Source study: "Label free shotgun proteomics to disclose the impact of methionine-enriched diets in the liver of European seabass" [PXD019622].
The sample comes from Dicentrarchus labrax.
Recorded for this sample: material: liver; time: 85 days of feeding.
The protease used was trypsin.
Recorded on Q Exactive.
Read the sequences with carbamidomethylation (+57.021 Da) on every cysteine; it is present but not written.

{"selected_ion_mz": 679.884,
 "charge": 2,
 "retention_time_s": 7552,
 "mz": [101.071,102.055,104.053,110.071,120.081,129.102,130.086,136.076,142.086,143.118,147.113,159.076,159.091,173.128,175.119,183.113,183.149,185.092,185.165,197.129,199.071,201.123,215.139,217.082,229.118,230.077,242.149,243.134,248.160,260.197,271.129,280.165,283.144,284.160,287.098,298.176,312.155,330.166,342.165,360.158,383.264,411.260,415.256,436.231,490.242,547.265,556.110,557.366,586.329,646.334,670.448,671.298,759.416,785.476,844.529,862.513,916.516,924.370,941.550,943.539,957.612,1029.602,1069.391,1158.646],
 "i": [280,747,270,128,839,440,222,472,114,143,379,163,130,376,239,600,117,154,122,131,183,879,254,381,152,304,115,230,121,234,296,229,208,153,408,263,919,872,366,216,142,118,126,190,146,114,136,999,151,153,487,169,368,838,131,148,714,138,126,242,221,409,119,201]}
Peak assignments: y1 +K (147.113), y2 +I (260.197), y5 +PSI (557.366), y6 +L (670.448), y7 +D (785.476), y8 +M (916.516), y9 +L (1029.602), y10 +E (1158.646), b2 +LS (201.123), b3 +E (330.166), y1-H2O (129.102), y1-NH3 (130.086), b2-H2O (183.113), b3-H2O (312.155), a2 (173.128), int(PS) (185.092), int(SE-H2O) (199.071), int(EL-CO) (215.139), int(SE) (217.082), int(DL) (229.118), int(EL) (243.134), int(LPS-H2O) (280.165), int(LPS) (298.176), int(LMD) (360.158), int(LPSI) (411.260), E immonium (102.055), M immonium (104.053)
Proposed sequence: LSELMDLPSIIK
Reliability: 0.99
Not ruled out: n/a
Mods: none | Chemical formula: C61H107N13O19S | Bonds covered: 8 of 11 | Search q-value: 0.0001 | From protein: Alpha-L-fucosidase (LOC127357701, A0A8P4KK27) | Organism: Dicentrarchus labrax | Measured neutral mass: 1357.753 Da